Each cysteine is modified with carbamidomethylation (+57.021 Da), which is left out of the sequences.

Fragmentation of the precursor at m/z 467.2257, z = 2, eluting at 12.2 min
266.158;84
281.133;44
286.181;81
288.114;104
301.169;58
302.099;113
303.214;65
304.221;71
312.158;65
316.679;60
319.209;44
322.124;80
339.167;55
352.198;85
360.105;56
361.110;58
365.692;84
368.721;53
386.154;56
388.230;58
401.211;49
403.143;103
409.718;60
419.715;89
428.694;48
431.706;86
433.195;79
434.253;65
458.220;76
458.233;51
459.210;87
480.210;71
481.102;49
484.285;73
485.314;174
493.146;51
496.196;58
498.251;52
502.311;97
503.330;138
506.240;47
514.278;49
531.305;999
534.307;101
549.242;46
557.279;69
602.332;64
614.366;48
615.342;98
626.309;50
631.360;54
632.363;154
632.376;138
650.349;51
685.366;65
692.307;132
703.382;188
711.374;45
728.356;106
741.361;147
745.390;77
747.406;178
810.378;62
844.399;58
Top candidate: DDATPMKR
Conf.: 99%
Calculated mass: 932.4386 Da
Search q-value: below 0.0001
Measured neutral mass: 932.437 Da
Peak labels: {"y4": 531.305, "y6": 703.382, "y5": 632.363, "b3": 302.099, "b4": 403.143, "y6 2+": 352.198, "y4 2+": 266.158, "precursor-H2O 2+": 458.220, "y2": 303.214, "y3": 434.253, "y5 2+": 316.679, "y7 2+": 409.718, "y4-NH3": 514.278}

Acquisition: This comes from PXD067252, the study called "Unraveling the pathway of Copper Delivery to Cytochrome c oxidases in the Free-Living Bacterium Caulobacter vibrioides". Organism: Caulobacter vibrioides NA1000. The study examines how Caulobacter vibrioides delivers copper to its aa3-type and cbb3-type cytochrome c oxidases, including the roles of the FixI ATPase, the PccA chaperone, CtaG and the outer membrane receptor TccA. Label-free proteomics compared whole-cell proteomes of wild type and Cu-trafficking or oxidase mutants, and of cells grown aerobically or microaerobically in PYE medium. Sample details: strain: NA1000; material: whole cells. Digestion enzyme: trypsin. The instrument in this experiment was timsTOF Pro.